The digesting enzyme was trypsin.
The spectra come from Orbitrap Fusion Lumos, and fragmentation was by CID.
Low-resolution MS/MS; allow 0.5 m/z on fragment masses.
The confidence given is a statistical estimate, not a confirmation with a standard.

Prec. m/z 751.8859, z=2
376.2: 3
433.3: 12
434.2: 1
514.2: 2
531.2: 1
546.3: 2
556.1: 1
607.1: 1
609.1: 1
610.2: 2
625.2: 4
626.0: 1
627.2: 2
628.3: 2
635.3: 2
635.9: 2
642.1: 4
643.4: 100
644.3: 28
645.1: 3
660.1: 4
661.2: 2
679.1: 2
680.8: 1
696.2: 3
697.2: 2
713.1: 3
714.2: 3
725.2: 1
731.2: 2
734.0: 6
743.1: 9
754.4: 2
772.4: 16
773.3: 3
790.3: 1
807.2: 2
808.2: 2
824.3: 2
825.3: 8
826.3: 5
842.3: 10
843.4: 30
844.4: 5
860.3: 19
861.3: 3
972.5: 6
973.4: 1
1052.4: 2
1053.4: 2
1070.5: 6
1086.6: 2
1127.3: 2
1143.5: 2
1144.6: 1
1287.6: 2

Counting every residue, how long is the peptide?
The peptide has 13 residues.

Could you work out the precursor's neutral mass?
Applying (m/z − 1.00728) × 2 yields 1501.757 Da.

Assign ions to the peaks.
376.2: y1 +K[TMT6plex]
433.3: y2 +G
643.4: y4 +PL
772.4: y5 +E
843.4: y6 +A
972.5: y7 +E
531.2: b6
660.1: b7 +E
731.2: b8 +A
860.3: b9 +E
1070.5: b11 +PL
1127.3: b12 +G
754.4: y5-H2O
635.3: y11-H2O++
642.1: b7-H2O
713.1: b8-H2O
714.2: b8-NH3
842.3: b9-H2O
743.1: prec-H2O++
434.2: y2 isotope
661.2: b7 isotope
773.3: y5 isotope
844.4: y6 isotope
861.3: b9 isotope
973.4: y7 isotope

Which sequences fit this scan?
SQGSGNEAEPLGK[TMT6plex]
Conf.: 99%

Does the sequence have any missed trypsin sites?
No site was missed.